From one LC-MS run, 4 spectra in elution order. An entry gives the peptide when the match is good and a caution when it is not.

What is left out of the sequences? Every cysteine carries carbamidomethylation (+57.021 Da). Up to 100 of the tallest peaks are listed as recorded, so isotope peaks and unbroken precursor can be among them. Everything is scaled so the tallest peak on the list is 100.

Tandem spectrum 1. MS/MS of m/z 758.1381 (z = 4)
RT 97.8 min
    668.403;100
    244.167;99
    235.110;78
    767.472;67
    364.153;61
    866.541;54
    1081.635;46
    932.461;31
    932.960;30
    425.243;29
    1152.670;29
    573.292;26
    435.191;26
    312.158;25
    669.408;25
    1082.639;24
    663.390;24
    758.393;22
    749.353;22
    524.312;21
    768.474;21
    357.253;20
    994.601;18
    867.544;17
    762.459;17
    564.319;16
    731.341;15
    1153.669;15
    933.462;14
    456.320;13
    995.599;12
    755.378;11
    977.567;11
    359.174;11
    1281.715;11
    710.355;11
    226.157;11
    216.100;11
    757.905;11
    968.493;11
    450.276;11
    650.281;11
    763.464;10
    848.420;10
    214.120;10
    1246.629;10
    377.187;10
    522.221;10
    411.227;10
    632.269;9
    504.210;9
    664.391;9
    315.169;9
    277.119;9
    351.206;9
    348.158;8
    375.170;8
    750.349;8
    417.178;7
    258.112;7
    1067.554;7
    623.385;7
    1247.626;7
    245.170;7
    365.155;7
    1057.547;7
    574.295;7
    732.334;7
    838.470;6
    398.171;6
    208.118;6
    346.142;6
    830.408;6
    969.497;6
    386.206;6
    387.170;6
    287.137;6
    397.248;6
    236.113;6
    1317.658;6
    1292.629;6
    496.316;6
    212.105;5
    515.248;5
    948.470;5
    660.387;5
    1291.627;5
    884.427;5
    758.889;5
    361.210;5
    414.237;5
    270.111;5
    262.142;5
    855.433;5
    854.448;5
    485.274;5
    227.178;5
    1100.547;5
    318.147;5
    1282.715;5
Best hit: EAGFPPGVVNVVPGYGATAGGALTHHPDVDK (confidence 0.90)
Chemical formula: C136H205N37O42
Calculated monoisotopic mass: 3028.5043 Da
Explained intensity: 14%
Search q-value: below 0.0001
Source protein: Mitochondrial aldehyde dehydrogenase (692889, Q2F5Y9)
Order taken from the database: E1-G3, F4-V8, P13-G14, Y15-T18, G20-L23, T24-H25, P27-D28, D30-K31
Assignments: 932.461 is y19^2+; 932.960 is y19^2+ 13C; 573.292 is y5; 933.462 is y19^2+ 13C2; 755.378 is b8; 710.355 is y6; 968.493 is b10; 1246.629 is y12; 258.112 is b3; 1067.554 is b11; 1247.626 is y12 13C; 574.295 is y5 13C; 969.497 is b10 13C; 387.170 is b4-H2O; 1317.658 is y13; 948.470 is y8; 361.210 is y3; 262.142 is y2; 855.433 is y17^2+; 854.448 is b9

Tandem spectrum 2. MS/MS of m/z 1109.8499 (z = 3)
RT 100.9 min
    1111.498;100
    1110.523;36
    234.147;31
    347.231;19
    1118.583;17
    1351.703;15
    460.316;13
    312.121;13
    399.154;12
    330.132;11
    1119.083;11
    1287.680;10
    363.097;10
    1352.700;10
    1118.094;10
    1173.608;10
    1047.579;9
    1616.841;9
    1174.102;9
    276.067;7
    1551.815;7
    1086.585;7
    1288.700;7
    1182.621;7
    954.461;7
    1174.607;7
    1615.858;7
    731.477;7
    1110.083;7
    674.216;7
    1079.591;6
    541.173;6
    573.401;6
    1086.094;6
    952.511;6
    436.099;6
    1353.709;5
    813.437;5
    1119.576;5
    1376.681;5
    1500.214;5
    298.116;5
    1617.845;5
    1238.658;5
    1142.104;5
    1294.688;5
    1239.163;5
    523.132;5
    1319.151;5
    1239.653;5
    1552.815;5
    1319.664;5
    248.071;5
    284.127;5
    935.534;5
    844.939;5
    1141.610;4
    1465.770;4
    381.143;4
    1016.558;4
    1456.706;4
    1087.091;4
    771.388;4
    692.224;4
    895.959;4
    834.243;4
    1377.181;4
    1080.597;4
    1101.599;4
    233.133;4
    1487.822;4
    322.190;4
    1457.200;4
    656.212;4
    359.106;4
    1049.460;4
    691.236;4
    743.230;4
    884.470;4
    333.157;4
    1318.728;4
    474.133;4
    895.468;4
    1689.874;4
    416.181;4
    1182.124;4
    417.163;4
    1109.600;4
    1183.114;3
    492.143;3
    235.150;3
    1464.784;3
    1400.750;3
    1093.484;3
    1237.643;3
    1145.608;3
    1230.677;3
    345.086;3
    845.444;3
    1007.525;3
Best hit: EAESCDCLQGFQLTHSLGGGTGSGM(+15.99)GTLLLSK (confidence 0.50); alternatively EAESCDCLQGFQLTHSLGGGTGSGM(+15.99)GTLLISK (confidence 0.50)
Leucine and isoleucine cannot be told apart here.
Assignments (first sequence): 234.147 is y2; 347.231 is y3; 1351.703 is y15; 460.316 is y4; 312.121 is b3-H2O; 399.154 is b4-H2O; 330.132 is b3; 363.097 is int SCD; 1352.700 is y15 13C; 1118.094 is y23^2+; 1173.608 is y24-NH3^2+; 1174.102 is y24-NH3^2+ 13C; 1551.815 is y17; 1182.621 is y24^2+ 13C; 1174.607 is y24-NH3^2+ 13C2; 731.477 is y7; 674.216 is b6-H2O; 1079.591 is y11; 573.401 is y5; 436.099 is int CDC; 1353.709 is y15 13C2; 1238.658 is y25^2+; 1294.688 is y14; 1239.163 is y25^2+ 13C; 523.132 is int SCDC; 1552.815 is y17 13C; 935.534 is y9; 844.939 is y18^2+; 692.224 is b6; 834.243 is b7-H2O; 1080.597 is y11 13C; 1487.822 is y17-CH4SO; 333.157 is int QGF; 895.468 is y19^2+; 1182.124 is y24^2+; 417.163 is b4; 1183.114 is y24^2+ 13C2; 492.143 is int ESCD; 235.150 is y2 13C; 1464.784 is y16; 1237.643 is y13; 1230.677 is y14-CH4SO; 345.086 is int SCD-H2O; 845.444 is y18^2+ 13C; 1007.525 is y21-NH3^2+

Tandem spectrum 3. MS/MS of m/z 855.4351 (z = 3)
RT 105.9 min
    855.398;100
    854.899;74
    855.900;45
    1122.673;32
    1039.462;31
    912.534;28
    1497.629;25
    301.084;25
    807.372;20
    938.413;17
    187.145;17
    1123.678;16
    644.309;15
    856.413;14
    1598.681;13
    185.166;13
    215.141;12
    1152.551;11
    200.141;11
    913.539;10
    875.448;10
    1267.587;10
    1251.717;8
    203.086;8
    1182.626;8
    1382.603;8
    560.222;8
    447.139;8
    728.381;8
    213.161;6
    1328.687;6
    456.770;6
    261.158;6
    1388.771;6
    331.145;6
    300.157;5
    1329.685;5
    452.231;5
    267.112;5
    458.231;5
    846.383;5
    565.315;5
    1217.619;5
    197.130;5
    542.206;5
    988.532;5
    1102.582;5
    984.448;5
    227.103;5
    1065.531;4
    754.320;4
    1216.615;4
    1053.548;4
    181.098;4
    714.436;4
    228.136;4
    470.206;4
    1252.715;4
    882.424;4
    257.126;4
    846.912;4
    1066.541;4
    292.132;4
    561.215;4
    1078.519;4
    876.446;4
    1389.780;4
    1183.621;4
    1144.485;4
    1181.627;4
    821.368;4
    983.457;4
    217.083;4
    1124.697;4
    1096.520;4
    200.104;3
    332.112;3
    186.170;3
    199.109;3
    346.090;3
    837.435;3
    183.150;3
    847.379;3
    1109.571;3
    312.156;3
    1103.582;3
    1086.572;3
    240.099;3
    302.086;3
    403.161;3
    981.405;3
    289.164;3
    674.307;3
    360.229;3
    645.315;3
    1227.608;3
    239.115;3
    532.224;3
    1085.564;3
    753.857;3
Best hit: MAQQYFLMYHEPIPTAQLVQR (confidence 0.90)
Chemical formula: C117H178N30O31S2
Calculated monoisotopic mass: 2563.2716 Da
Explained intensity: 16%
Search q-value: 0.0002
Source protein: Proteasome subunit alpha type (Q1HQB7)
Order taken from the database: M1-A2, Y5-L7, M8-Y9, P12-I13, P14-T15, A16-R21
Assignments: 1122.673 is y10; 912.534 is y8; 1123.678 is y10 13C; 913.539 is y8 13C; 1251.717 is y11; 203.086 is b2; 456.770 is y8^2+; 1388.771 is y12; 331.145 is b3; 1053.548 is y17^2+; 714.436 is y6; 1252.715 is y11 13C; 882.424 is b7; 1389.780 is y12 13C; 1181.627 is y19^2+

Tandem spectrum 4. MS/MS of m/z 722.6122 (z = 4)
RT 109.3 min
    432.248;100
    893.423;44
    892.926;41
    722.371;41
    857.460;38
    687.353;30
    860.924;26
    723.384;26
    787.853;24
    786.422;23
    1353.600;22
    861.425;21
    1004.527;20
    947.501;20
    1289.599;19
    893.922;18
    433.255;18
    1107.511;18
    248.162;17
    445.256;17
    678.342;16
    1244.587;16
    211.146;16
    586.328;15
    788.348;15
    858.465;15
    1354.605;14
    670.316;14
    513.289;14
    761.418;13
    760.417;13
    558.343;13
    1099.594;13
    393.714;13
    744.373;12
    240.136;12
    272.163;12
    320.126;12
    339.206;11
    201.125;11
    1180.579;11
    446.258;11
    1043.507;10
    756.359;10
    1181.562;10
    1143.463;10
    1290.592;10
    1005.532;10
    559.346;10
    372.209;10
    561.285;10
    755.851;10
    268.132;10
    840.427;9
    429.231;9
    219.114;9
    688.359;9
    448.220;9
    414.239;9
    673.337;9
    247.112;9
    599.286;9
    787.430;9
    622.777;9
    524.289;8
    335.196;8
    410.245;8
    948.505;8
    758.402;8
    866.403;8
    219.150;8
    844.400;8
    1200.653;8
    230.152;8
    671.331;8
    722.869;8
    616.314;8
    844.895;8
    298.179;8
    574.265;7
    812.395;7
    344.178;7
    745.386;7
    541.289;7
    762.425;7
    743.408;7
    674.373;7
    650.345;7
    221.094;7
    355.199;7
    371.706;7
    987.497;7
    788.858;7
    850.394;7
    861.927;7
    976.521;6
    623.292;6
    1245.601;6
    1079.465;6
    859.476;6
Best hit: IGYNPAAVAFVPISGWHGDNM(+15.99)LEPSTK (confidence 0.99)
Chemical formula: C131H195N33O39S
Calculated monoisotopic mass: 2886.4011 Da
Explained intensity: 57%
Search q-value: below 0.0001
Order taken from the database: I1-N4, P5-A6, S14-H17, G18-M21, T26-K27
Assignments: 432.248 is y4; 893.423 is y16^2+ 13C; 892.926 is y16^2+; 857.460 is b9; 687.353 is b7; 860.924 is y16-CH4SO^2+; 787.853 is y14^2+; 786.422 is b8; 861.425 is y16-CH4SO^2+ 13C; 1004.527 is b10; 893.922 is y16^2+ 13C2; 433.255 is y4 13C; 1107.511 is y10; 248.162 is y2; 678.342 is int PISGWH; 211.146 is int PI; 788.348 is y14^2+ 13C; 858.465 is b9 13C; 670.316 is b7-NH3; 240.136 is int PAA; 339.206 is int PAAV; 201.125 is int IS; 1043.507 is y10-CH4SO; 756.359 is y14-CH4SO^2+ 13C; 1005.532 is b10 13C; 561.285 is y5; 755.851 is y14-CH4SO^2+; 840.427 is b9-NH3; 219.114 is int AF; 688.359 is b7 13C; 448.220 is b4; 414.239 is y4-H2O; 599.286 is b6-NH3; 787.430 is b8 13C; 335.196 is y3; 410.245 is int PAAVA; 844.400 is y15^2+; 1200.653 is b12; 230.152 is y2-H2O; 616.314 is b6; 844.895 is y15^2+ 13C; 298.179 is int PIS; 812.395 is y15-CH4SO^2+; 674.373 is y6; 221.094 is int GY; 355.199 is int PISG; 987.497 is b10-NH3; 861.927 is y16-CH4SO^2+ 13C2; 859.476 is b9 13C2

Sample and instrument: Material from Bombyx mori was analysed. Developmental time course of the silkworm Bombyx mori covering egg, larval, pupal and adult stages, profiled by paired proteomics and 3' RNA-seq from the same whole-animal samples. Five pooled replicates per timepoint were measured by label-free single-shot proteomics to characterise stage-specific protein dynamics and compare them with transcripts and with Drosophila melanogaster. Recorded for this sample: material: whole animal; time: egg, freshly laid (white); stage: egg. The peptides result from digestion with trypsin. Which instrument and fragmentation? Orbitrap Exploris 480 and HCD.